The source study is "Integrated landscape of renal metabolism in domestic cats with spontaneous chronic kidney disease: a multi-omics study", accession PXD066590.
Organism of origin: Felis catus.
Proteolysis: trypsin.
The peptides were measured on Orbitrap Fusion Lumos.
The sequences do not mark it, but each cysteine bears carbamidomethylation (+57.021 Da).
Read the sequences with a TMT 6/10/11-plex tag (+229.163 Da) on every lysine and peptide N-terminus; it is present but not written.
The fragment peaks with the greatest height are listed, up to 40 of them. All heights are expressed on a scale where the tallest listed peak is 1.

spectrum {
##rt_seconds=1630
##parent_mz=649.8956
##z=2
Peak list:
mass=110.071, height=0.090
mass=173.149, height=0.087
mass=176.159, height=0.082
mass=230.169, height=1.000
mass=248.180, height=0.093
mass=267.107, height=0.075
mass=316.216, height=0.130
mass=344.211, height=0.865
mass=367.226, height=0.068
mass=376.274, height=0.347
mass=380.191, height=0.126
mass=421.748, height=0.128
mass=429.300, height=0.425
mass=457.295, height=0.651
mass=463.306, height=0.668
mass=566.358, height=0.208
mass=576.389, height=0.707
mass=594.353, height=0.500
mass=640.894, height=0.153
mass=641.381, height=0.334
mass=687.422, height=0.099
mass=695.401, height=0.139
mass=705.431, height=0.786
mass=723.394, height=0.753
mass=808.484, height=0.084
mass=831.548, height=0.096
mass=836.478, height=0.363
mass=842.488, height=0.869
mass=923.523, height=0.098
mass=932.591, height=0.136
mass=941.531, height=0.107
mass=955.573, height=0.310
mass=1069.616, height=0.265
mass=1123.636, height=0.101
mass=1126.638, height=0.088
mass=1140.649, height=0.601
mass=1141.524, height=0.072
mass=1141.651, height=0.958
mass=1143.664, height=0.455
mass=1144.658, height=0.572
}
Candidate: NLHELSK
How sure: moderate
Observed mass: 1297.777 Da
Peaks accounted for:
| m/z | ion |
|---|---|
| 230.17 | cleaved tag |
| 842.49 | y5+ |
| 344.21 | b1+ |
| 705.43 | y4+ |
| 723.39 | b4+ |
| 576.39 | y3+ |
| 463.31 | y2+ |
| 457.30 | b2+ |
| 594.35 | b3+ |
| 429.30 | a2+ |
| 836.48 | b5+ |
| 376.27 | y1+ |
| 641.38 | p-NH3++ |
| 955.57 | y6+ |
| 566.36 | a3+ |
| 695.40 | a4+ |
| 316.22 | a1+ |
| 421.75 | y5++ |
| 380.19 | int LHE |
| 687.42 | y4-H2O+ |
| 110.07 | imm H |
| 808.48 | a5+ |
| 267.11 | int HE |